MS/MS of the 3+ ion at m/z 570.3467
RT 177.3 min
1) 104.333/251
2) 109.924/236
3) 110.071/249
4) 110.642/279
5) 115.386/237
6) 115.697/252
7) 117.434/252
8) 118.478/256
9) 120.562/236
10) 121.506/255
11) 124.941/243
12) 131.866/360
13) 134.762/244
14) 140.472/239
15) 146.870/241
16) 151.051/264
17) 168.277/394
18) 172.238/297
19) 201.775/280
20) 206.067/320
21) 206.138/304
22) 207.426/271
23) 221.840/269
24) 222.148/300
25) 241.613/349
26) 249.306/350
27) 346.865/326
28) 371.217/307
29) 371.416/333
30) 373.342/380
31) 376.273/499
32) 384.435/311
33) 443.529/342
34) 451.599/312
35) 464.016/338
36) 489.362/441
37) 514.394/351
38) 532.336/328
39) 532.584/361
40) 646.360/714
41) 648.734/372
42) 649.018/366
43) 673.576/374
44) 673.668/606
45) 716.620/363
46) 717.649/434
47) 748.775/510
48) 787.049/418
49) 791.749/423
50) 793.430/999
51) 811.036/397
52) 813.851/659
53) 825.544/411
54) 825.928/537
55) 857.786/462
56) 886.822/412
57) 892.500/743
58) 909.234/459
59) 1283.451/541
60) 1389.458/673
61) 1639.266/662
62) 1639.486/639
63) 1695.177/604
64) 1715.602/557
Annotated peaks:
- y1, 376.27
- y2, 489.36
- y7 2+, 532.34
- b4, 646.36
- b5, 793.43
- b6, 892.50
Putative peptide: (tmt)-EISSFVTNIIK(tmt)
Probability correct: 0.90
Alternative assignments: none in contention
Mods: a TMT 6/10/11-plex tag on the N-terminus and a TMT 6/10/11-plex tag on K11 | Molecular formula: C73[13C]8H135N15[15N]2O22 | Calculated mass: 1708.0177 Da | Measured neutral mass: 1708.018 Da

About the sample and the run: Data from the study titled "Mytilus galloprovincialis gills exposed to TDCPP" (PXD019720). Sample organism: Mytilus galloprovincialis. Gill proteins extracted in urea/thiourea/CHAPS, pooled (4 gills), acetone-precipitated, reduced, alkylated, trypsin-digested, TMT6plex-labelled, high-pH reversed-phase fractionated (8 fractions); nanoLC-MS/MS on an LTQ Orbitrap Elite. The sample: run type: fraction series; material: gills; mixed conditions: control, solvent control (acetone) and TDCPP 10 µg/L at 7 and 28 days; extract: high pH reversed-phase peptide fraction; fraction: fraction 7. Enzyme used for proteolysis: trypsin. Spectra were acquired on LTQ Orbitrap Elite.